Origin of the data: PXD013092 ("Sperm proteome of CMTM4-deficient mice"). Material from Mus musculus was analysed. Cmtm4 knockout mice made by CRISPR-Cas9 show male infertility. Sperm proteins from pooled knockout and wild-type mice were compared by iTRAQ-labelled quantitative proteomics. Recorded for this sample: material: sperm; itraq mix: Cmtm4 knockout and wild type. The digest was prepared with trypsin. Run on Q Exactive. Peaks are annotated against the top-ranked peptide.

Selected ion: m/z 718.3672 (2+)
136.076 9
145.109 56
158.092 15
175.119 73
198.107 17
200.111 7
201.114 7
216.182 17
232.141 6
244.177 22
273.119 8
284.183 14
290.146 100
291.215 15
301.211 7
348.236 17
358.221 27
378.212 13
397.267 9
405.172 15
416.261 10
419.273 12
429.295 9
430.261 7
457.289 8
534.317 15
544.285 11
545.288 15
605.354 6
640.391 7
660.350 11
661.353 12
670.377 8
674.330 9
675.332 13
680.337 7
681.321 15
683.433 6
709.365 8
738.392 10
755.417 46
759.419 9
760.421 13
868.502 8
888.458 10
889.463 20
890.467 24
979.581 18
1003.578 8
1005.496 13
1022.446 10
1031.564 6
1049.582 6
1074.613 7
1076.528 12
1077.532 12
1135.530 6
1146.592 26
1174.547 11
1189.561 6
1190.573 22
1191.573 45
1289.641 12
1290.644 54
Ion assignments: {"175.119": "y1+ +R", "290.146": "y2+ +D", "405.172": "y3+ +N(deam)", "681.321": "y5+ +LY", "1022.446": "y8+ +PED", "1135.530": "y9+ +L", "301.211": "b1+ +(itraq4)-R", "640.391": "b4+ +LPE", "755.417": "b5+ +D", "378.212": "b5++", "868.502": "b6+ +L", "1031.564": "b7+ +Y", "1146.592": "b8+ +N(deam)", "158.092": "y1-NH3+", "273.119": "y2-NH3+", "397.267": "b2-NH3+", "738.392": "b5-NH3+", "709.365": "parent-H2O++", "136.076": "Imm-Y", "145.109": "cleaved tag"}
Top candidate: (itraq4)-RLPEDLYN(deam)DR
Conf.: 0.99
Other contenders: -
Modified residues: an iTRAQ 4-plex tag on the N-terminus and deamidation on N8 | Theoretical neutral mass: 1434.7225 Da | Precursor mass error: -1.8 ppm | Cleavages seen: 8 of 9 | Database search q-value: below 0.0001 | Source protein: Cytochrome b-c1 complex subunit 7 (Uqcrb, Q9D855) | Organism: Mus musculus